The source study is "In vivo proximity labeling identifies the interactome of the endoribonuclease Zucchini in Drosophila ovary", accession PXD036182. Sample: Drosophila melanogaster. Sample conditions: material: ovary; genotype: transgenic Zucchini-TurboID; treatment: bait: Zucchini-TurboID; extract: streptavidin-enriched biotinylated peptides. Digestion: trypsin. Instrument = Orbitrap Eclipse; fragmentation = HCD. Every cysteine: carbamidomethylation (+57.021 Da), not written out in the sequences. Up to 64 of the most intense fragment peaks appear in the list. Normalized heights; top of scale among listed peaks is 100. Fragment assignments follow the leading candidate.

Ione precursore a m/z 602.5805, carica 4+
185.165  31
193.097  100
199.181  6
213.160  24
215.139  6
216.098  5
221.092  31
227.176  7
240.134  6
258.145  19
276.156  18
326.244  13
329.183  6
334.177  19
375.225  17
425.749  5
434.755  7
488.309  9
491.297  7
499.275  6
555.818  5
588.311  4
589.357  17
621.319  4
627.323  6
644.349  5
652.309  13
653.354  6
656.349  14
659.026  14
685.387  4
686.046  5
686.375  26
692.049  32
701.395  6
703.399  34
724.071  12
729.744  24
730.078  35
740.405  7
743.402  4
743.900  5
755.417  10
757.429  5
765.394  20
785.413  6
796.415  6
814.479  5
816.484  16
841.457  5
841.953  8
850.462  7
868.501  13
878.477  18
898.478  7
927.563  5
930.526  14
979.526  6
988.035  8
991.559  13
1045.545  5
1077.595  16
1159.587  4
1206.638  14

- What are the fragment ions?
  y2 = 276.16 | y3 = 375.23 | y4 = 488.31 | y5 = 589.36 | y6 = 703.40 | y7 = 816.48 | y8 = 930.53 | y9 = 1077.60 | y10 = 1206.64 | y17++ = 988.04 | y17+++ = 659.03 | y18+++ = 692.05 | y19+++ = 729.74 | b2 = 221.09 | b3 = 334.18 | b14++ = 796.42 | y2-H2O = 258.15 | y6-H2O = 685.39 | y6-NH3 = 686.38 | y17-NH3++ = 979.53 | a2 = 193.10 | int(IV-CO) = 185.17 | int(IV) = 213.16 | int(TL) = 215.14 | int(NT) = 216.10 | int(LNT) = 329.18 | y19+++ M+1 = 730.08

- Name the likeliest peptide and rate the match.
  GYIVGERGQKIEFNLNTLVEK 0.99